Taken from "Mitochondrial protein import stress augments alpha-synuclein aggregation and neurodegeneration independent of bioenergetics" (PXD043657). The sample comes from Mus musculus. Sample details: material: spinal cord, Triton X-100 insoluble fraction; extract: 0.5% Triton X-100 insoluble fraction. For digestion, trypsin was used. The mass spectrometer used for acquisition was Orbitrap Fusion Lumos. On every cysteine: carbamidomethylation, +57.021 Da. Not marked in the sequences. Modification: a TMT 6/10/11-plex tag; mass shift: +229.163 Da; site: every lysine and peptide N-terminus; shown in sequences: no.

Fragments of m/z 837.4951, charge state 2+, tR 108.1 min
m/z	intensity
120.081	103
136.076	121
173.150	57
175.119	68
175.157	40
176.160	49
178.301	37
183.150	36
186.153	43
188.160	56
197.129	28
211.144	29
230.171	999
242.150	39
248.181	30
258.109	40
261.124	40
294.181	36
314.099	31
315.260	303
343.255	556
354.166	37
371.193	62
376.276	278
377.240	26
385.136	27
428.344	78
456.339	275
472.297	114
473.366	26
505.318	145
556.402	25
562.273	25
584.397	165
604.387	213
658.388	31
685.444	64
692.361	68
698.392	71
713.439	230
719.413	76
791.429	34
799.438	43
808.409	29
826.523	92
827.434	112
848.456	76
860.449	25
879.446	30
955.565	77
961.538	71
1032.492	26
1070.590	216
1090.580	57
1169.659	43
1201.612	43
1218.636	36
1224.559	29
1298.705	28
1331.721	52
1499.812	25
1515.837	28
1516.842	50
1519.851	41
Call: LIQELEDVEK
Certainty: very strong, 99%
Competing matches: none
Modifications: only the fixed ones
Theoretical neutral mass: 1672.9653 Da
Precursor mass error: +6.2 ppm
From protein: Beclin-1 (Becn1, O88597)
Residues: 192-201
Protein's organism: Mus musculus
Precursor neutral mass: 1672.976 Da
Residues whose order the peaks leave open: none
Fragment assignments:
m/z 230.171: tag ion
m/z 242.150: IQ internal
m/z 258.109: QE internal
m/z 315.260: a1
m/z 343.255: b1
m/z 371.193: IQE internal
m/z 376.276: y1
m/z 428.344: a2
m/z 456.339: b2
m/z 505.318: y2
m/z 556.402: a3
m/z 584.397: b3
m/z 604.387: y3
m/z 685.444: a4
m/z 713.439: b4
m/z 719.413: y4
m/z 826.523: b5
m/z 848.456: y5
m/z 955.565: b6
m/z 961.538: y6
m/z 1070.590: b7
m/z 1090.580: y7
m/z 1169.659: b8
m/z 1201.612: y8-17
m/z 1218.636: y8
m/z 1298.705: b9
m/z 1331.721: y9
Further peaks fit a co-eluting peptide: IEPEEPITFSEEAFVSHYR, 3+, precursor 837.09. Ions: y1 175.119, b2 472.297, y4 562.273, b4 698.392, y6 808.409, b5 827.434, y7 879.446, y10 1224.559